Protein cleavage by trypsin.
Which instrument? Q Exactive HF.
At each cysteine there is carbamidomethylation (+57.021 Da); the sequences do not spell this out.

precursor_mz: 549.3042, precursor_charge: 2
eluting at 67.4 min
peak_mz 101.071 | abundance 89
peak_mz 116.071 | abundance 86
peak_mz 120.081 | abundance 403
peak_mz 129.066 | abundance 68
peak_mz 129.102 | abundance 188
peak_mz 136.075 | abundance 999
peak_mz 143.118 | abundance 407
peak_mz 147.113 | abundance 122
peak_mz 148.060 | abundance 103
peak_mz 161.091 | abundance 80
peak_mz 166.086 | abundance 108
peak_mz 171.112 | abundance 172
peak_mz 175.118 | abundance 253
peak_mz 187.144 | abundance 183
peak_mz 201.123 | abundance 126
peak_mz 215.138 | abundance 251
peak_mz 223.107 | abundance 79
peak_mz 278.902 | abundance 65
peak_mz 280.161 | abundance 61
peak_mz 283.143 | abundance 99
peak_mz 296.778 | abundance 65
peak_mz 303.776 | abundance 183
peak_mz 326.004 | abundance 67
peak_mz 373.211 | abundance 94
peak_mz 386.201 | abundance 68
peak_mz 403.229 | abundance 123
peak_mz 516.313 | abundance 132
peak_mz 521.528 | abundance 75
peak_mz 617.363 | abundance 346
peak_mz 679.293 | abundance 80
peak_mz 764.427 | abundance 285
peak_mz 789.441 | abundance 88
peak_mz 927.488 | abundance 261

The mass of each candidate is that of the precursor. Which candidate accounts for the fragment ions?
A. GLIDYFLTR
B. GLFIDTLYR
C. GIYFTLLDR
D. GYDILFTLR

C, that is, GIYFTLLDR.

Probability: 0.99
Peak annotations:
mz,ion
136.075,Imm-Y
143.118,a2
120.081,Imm-F
617.363,y5
764.427,y6
927.488,y7
175.118,y1
215.138,int. TL
187.144,int. TL-CO
171.112,b2
516.313,y4
403.229,y3
386.201,y3-NH3